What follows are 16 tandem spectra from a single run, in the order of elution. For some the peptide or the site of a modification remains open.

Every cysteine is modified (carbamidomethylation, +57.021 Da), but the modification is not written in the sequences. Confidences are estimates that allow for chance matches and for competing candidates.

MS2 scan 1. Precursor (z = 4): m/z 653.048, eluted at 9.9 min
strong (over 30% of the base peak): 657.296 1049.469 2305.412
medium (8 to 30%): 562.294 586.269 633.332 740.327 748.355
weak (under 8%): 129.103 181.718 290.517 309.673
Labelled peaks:
562.29,y5
633.33,y6 +A
748.36,y7 +D
657.30,b7
740.33,b8-H2O
Candidate sequences:
1. DRGGEAATSGNASEEKAETDAGTQTR: 60%

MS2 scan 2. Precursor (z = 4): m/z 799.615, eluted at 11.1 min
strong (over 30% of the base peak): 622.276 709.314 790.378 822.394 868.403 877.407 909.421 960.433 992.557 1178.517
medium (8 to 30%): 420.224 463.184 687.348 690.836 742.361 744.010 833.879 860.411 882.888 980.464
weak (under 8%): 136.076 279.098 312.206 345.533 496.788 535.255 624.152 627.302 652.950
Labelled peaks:
420.22,y4
535.26,y5 +D
622.28,y6 +S
709.31,y7 +S
822.39,y8 +L
909.42,y9 +S
980.46,y10 +A
687.35,b6
690.84,b12^2+
790.38,b15^2+ +AGA
833.88,b16^2+ +S
877.41,b17^2+ +S
868.40,b8-NH3
960.43,b19-H2O^2+
1178.52,b23-H2O^2+
279.10,int. YD
463.18,int. PSYD
136.08,immonium Y
Candidate sequences:
1. RGSEEKPTHETQAGASSPSYDASLSSDASSR: 90%
Mods: none
Bond coverage: 12 of 30

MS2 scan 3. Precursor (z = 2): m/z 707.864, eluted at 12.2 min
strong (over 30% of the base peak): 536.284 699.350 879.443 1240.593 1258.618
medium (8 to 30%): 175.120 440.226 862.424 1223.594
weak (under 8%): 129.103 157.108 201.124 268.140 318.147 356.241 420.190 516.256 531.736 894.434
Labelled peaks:
175.12,y1 +R
536.28,y4 +VFD
894.43,y8
516.26,y9^2+ +H
1258.62,y11 +QV
879.44,b8
440.23,b8^2+
157.11,y1-H2O
420.19,y3-NH3
268.14,b2-NH3
862.42,b8-NH3
1223.59,b11-NH3
356.24,a3
699.35,precursor-NH3^2+
Candidate sequences:
1. RQVHGSVDVFDR: 90%
Mods: none
Bond coverage: 5 of 11

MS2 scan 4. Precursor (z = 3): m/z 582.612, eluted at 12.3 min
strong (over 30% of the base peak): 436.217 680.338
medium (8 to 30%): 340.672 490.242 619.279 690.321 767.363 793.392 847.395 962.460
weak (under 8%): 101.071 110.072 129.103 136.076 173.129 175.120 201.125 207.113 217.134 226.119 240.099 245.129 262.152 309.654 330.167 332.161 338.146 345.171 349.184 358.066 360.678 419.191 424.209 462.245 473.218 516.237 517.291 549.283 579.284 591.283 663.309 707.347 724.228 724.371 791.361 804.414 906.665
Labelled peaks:
175.12,y1 +R
262.15,y2 +S
349.18,y3 +S
436.22,y4 +S
680.34,y6 +PF
340.67,y6^2+
767.36,y7 +S
707.35,b6
332.16,y3-NH3
419.19,y4-NH3
663.31,y6-NH3
240.10,b2-NH3
619.28,b5-NH3
309.65,b5-H2O^2+
690.32,b6-NH3
345.17,b6-H2O^2+
424.21,b8-H2O^2+
101.07,a1
217.13,int. PF-CO
245.13,int. PF
338.15,int. HEA
110.07,immonium H
Candidate sequences:
1. QQLHEATGNSPFSSSR: 90%
Mods: none
Bond coverage: 7 of 15

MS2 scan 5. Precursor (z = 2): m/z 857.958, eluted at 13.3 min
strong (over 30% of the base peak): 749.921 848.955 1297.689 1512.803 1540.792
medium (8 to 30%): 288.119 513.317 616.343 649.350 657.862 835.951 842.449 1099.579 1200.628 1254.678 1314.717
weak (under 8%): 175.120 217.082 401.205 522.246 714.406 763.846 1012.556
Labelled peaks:
175.12,y1 +R
616.34,y6
1314.72,y13
657.86,y13^2+
714.41,y14^2+ +L
749.92,y15^2+ +A
217.08,b2 +SE
288.12,b3 +A
401.21,b4 +L
1099.58,b11
1540.79,b16
842.45,y8-NH3
1012.56,y10-NH3
1200.63,y12-NH3
1297.69,y13-NH3
649.35,y13-NH3^2+
1512.80,a16
848.96,precursor-H2O^2+
Candidate sequences:
1. SEALPTSAVSRPSSAVR: 90%
Mods: none
Bond coverage: 5 of 16

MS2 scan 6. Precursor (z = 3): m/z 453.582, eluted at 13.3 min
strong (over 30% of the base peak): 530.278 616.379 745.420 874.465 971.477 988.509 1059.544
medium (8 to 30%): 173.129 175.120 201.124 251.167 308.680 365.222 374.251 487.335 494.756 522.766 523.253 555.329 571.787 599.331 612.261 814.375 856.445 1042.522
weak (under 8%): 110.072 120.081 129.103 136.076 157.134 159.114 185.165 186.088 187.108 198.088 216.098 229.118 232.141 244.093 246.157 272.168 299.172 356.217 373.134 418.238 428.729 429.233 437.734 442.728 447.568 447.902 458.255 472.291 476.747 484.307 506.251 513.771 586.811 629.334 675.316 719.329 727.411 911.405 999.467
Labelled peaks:
175.12,y1 +R
246.16,y2 +A
374.25,y3 +K
487.34,y4 +L
616.38,y5 +E
745.42,y6 +E
874.47,y7 +E
437.73,y7^2+
988.51,y8 +N
494.76,y8^2+
1059.54,y9 +A
530.28,y9^2+
586.81,y10^2+ +L
187.11,b2 +VS
727.41,y6-H2O
856.45,y7-H2O
428.73,y7-H2O^2+
971.48,y8-NH3
1042.52,y9-NH3
159.11,a2
447.90,precursor-NH3^3+
173.13,int. SL-CO
186.09,int. AN
201.12,int. SL
216.10,int. NE-CO
244.09,int. NE
299.17,int. LAN
373.13,int. NEE
Candidate sequences:
1. VSLANEEELKAR: 99%
Mods: none
Bond coverage: 10 of 11

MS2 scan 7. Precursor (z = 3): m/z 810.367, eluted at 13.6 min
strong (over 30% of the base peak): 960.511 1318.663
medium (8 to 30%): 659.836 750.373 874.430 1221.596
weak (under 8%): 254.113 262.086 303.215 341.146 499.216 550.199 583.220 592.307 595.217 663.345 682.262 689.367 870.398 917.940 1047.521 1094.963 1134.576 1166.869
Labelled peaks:
303.22,y2 +RK
592.31,y5 +SSD
663.35,y6 +A
750.37,y7 +S
960.51,y9 +PI
1134.58,y11 +SS
1221.60,y12 +S
1318.66,y13 +P
659.84,y13^2+
874.43,y18^2+
917.94,y19^2+ +S
595.22,b5
262.09,int. M(+15.99)N
Candidate sequences:
1. GEM(+15.99)NFSPSSSAPSSSPISASSDRK: 90%
Mods: oxidation on M3
Bond coverage: 10 of 23

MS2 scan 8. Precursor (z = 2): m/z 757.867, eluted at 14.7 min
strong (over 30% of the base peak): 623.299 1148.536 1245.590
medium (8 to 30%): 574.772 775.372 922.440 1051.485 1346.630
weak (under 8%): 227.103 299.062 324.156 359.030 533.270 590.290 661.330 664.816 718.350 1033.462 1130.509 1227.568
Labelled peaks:
533.27,y5
590.29,y6 +G
661.33,y7 +A
718.35,y8 +G
775.37,y9 +G
922.44,y10 +F
1051.49,y11 +E
1148.54,y12 +P
574.77,y12^2+
1245.59,y13 +P
623.30,y13^2+
1346.63,y14 +T
664.82,y14-H2O^2+
227.10,int. PE
324.16,int. PPE
Candidate sequences:
1. APTPPEFGGAGPSSSR: 99%
Mods: none
Bond coverage: 10 of 15

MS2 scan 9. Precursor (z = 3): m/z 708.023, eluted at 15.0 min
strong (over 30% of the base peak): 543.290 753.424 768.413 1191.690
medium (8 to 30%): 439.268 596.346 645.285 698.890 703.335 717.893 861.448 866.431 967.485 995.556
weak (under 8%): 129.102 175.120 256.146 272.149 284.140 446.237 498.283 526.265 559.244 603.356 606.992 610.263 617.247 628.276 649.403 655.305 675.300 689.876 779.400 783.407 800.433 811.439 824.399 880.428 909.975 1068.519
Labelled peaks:
175.12,y1 +R
446.24,y4 +PSS
543.29,y5 +P
272.15,y5^2+
753.42,y7 +PI
995.56,y10 +GGK
498.28,y10^2+
1191.69,y12 +PV
596.35,y12^2+
717.89,y15^2+ +GGE
768.41,y16^2+ +T
861.45,y17^2+ +W
909.98,y18^2+ +P
606.99,y18^3+
526.27,y5-NH3
256.15,int. PW-CO
284.14,int. PW
439.27,int. PVGGK
628.28,int. PWTGGE
Candidate sequences:
1. ESSPWTGGEPVGGKPIPPSSR: 99%
Mods: none
Bond coverage: 10 of 20

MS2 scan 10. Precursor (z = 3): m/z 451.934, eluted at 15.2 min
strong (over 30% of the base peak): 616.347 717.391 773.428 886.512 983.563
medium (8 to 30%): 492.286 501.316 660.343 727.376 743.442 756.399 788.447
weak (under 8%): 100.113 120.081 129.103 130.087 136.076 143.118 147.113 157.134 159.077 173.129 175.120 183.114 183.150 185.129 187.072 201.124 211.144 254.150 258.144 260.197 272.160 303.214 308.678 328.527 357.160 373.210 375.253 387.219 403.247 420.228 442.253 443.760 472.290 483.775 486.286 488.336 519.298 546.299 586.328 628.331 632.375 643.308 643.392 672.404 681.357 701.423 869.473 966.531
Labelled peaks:
175.12,y1 +R
303.21,y2 +K
546.30,y4 +NE
660.34,y5 +N
773.43,y6 +L
387.22,y6^2+
886.51,y7 +I
443.76,y7^2+
983.56,y8 +P
492.29,y8^2+
201.12,b2 +LS
272.16,b3 +A
756.40,y6-NH3
966.53,y8-NH3
483.78,y8-NH3^2+
183.11,b2-H2O
254.15,b3-H2O
173.13,a2
159.08,int. SA
183.15,int. PI-CO
211.14,int. PI
258.14,int. EK
681.36,int. PILNNE
Candidate sequences:
1. LSAVPILNNEKR: 99%
Mods: none
Bond coverage: 9 of 11

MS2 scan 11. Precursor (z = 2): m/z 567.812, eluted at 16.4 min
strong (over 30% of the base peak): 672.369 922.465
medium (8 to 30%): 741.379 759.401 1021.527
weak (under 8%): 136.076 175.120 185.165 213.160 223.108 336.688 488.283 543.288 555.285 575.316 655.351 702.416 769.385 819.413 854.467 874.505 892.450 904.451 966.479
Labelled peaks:
175.12,y1 +R
488.28,y4 +ALE
575.32,y5 +S
672.37,y6 +P
336.69,y6^2+
759.40,y7 +S
922.47,y8 +Y
1021.53,y9 +V
213.16,b2 +LV
904.45,y8-H2O
185.17,a2
136.08,immonium Y
Candidate sequences:
1. LVYSPSALER: 99%
Mods: none
Bond coverage: 7 of 9

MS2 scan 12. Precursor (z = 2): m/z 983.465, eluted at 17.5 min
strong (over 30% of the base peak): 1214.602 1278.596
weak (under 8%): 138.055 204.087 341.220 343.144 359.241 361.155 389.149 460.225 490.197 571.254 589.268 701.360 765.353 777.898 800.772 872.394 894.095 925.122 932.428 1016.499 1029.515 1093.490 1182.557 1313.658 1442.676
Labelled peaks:
359.24,y3 +ALR
765.35,y7
1278.60,y12
361.16,b3 +VTC
460.23,b4 +V
589.27,b5 +E
701.36,y7-CH4SO
1016.50,y10-CH4SO
1214.60,y12-CH4SO
343.14,b3-H2O
571.25,b5-H2O
389.15,int. CVE
490.20,int. TCVE
Candidate sequences:
1. VTCVEVPTTVDSM(+15.99)GDALR: 90%
Mods: oxidation on M13
Bond coverage: 6 of 17

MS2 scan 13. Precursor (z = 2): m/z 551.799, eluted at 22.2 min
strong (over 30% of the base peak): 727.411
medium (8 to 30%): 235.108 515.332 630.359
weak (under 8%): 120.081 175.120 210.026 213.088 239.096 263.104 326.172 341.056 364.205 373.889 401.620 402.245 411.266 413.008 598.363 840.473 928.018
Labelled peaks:
175.12,y1 +R
402.25,y3 +IN
515.33,y4 +L
630.36,y5 +D
727.41,y6 +P
364.21,y6^2+
263.10,b2 +DF
235.11,a2
213.09,int. PD
326.17,int. IPD
120.08,immonium F
Candidate sequences:
1. DFIPDLINR: 99%
Mods: none
Bond coverage: 6 of 8

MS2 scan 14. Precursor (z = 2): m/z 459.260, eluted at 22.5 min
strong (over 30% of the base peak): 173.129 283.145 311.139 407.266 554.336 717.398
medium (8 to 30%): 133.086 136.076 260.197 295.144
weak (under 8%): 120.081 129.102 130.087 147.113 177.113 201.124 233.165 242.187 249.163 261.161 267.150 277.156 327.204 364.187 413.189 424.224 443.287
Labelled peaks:
147.11,y1 +K
260.20,y2 +L
407.27,y3 +F
554.34,y4 +F
717.40,y5 +Y
201.12,b2 +SL
364.19,b3 +Y
129.10,y1-H2O
130.09,y1-NH3
242.19,y2-H2O
173.13,a2
233.17,int. FL-CO
261.16,int. FL
267.15,int. FF-CO
277.16,int. LY
283.15,int. YF-CO
295.14,int. FF
311.14,int. YF
424.22,int. LYF
120.08,immonium F
136.08,immonium Y
Candidate sequences:
1. SLYFFLK: 99%
Mods: none
Bond coverage: 5 of 6

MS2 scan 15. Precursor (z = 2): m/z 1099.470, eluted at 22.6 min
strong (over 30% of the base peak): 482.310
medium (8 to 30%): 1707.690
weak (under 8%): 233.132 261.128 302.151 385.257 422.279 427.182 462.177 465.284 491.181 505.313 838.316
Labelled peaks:
385.26,y3 +PLR
482.31,y4 +P
261.13,b2 +M(+15.99)L
491.18,b4 +DD
465.28,y4-NH3
427.18,b4-CH4SO
233.13,a2
302.15,int. PGF
462.18,int. PGFC
Candidate sequences:
1. M(+15.99)LDDPGFCFNDICDPPLR: 60%

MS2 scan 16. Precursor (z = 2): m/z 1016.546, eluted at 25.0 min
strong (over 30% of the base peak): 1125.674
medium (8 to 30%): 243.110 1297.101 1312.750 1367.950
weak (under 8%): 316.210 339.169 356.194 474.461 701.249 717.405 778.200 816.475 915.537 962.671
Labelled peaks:
717.41,y6
816.48,y7 +V
915.54,y8 +V
1125.67,y10 +PL
243.11,b2 +NQ
356.19,b3 +I
339.17,b3-NH3
Candidate sequences:
1. NQIYTTADPLVVAINPFR: 90%
Mods: none
Bond coverage: 6 of 17

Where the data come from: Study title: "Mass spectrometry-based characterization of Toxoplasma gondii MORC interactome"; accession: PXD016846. Species listed for the study: Toxoplasma gondii RH and Toxoplasma gondii PRU. Sample conditions: genotype: HA-Flag-tagged MORC, ku80 knockout; material: parasite cell extract, affinity purified eluate gel band; treatment: anti-FLAG pull-down of MORC. The sample was digested using trypsin.